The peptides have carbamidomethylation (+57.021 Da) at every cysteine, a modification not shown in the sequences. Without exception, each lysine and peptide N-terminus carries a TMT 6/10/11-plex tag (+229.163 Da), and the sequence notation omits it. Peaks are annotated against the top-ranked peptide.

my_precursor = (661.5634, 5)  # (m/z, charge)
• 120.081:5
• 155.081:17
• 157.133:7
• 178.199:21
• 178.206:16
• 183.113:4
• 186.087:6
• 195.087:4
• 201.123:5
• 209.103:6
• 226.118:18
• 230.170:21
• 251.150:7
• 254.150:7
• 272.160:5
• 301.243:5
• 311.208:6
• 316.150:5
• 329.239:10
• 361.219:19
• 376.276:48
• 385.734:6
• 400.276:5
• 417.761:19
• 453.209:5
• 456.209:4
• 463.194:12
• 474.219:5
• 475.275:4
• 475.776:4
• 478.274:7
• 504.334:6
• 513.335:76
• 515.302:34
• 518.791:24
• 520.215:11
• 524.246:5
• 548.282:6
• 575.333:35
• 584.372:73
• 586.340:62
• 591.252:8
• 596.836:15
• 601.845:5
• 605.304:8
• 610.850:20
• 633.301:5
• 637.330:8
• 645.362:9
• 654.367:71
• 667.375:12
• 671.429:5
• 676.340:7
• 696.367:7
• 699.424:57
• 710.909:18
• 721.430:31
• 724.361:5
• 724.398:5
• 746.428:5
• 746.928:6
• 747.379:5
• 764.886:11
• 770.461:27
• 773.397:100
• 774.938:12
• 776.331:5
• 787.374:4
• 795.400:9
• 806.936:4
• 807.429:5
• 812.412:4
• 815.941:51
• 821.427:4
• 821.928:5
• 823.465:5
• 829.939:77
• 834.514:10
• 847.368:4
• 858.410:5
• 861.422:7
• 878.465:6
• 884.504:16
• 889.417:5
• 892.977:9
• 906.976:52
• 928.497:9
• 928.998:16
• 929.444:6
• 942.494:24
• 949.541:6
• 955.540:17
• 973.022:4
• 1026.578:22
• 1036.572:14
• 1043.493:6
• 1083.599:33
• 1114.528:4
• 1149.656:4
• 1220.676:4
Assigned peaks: PG internal (155.081), LS-H2O internal (183.113), AN internal (186.087), GH internal (195.087), LS internal (201.123), HA internal (209.103), PGA internal (226.118), cleaved tag (230.170), HL internal (251.150), ALS-H2O internal (254.150), ALS internal (272.160), a1 (301.243), LSD internal (316.150), b1 (329.239), y4++ (361.219), y1 (376.276), b2 (400.276), y5++ (417.761), SDLH internal (453.209), HLDD(-h2o) internal (463.194), y6++ (475.275), y6++ iso1 (475.776), y2 (513.335), b3 (515.302), y7++ (518.791), y8++ (575.333), y3 (584.372), b4 (586.340), y9-H2O++ (601.845), y9++ (610.850), y10-H2O++ (645.362), y10++ (654.367), b12++ (667.375), a5 (671.429), b5 (699.424), y11++ (710.909), y4 (721.430), y12++ (746.428), y12++ iso1 (746.928), b14-NH3++ (764.886), b6 (770.461), b14++ (773.397), y13++ (774.938), y22+++ (807.429), b15-NH3++ (821.427), b15-NH3++ iso1 (821.928), y14++ (823.465), b15++ (829.939), y5 (834.514), b16++ (878.465), b7 (884.504), b17++ (906.976), b18++ (942.494), y6 (949.541), b8 (955.540), b9 (1026.578), y7 (1036.572), b10 (1083.599), y8 (1149.656)
Sequence: VADALANAAGHLDD(-h2o)LPGALSALSDLHAHK (45%) / VADALANAAGHLD(-h2o)DLPGALSALSDLHAHK (45%)
Neutral mass: 3302.781 Da

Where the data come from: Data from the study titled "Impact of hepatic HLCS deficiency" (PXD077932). The origin of the sample is Mus musculus. The proteins underwent trypsin digestion. How were the spectra acquired? On Orbitrap Fusion Lumos, using HCD.